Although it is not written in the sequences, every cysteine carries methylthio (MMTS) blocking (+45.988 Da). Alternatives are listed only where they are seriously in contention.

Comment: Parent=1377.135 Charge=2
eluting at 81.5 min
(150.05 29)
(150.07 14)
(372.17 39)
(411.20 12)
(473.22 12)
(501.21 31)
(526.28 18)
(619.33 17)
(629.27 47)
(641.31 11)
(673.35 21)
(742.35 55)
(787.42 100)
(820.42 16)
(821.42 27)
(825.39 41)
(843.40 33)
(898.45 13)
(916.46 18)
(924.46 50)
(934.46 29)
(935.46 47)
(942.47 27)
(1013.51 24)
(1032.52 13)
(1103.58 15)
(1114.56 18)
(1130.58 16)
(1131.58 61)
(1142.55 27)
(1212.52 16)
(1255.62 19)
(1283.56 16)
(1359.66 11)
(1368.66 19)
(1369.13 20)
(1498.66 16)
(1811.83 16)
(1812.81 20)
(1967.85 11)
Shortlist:
  AYHEQLTVAEITNACFEPANQMVK 0.99
Modified residues: only the fixed ones; Backbone bonds with an ion: 14 of 23; From protein: Tubulin alpha-1C chain (Tuba1c, P68373); Protein positions: 281-304; Protein's organism: Mus musculus; Precursor neutral mass: 2752.255 Da
Fragment annotation: 619.33 -> y5 | 787.42 -> y7 | 916.46 -> y8 | 1212.52 -> y10 | 1283.56 -> y11 | 1498.66 -> y13 | 1811.83 -> y16 | 372.17 -> b3 | 501.21 -> b4 | 629.27 -> b5 | 742.35 -> b6 | 843.40 -> b7 | 942.47 -> b8 | 1013.51 -> b9 | 1142.55 -> b10 | 1255.62 -> b11 | 898.45 -> y8-H2O | 825.39 -> b7-H2O | 924.46 -> b8-H2O | 473.22 -> a4 | 1114.56 -> a10 | 411.20 -> int(PANQ) | 641.31 -> int(PANQMV)

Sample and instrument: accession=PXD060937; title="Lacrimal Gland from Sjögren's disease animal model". Taxon: Mus musculus. Sample details: material: lacrimal gland; strain: BALB/c; health: healthy control; time: 38 weeks of age; extract: urea lysate, S-Trap tryptic digest. Enzyme: trypsin. Setup: Orbitrap Fusion ETD, HCD.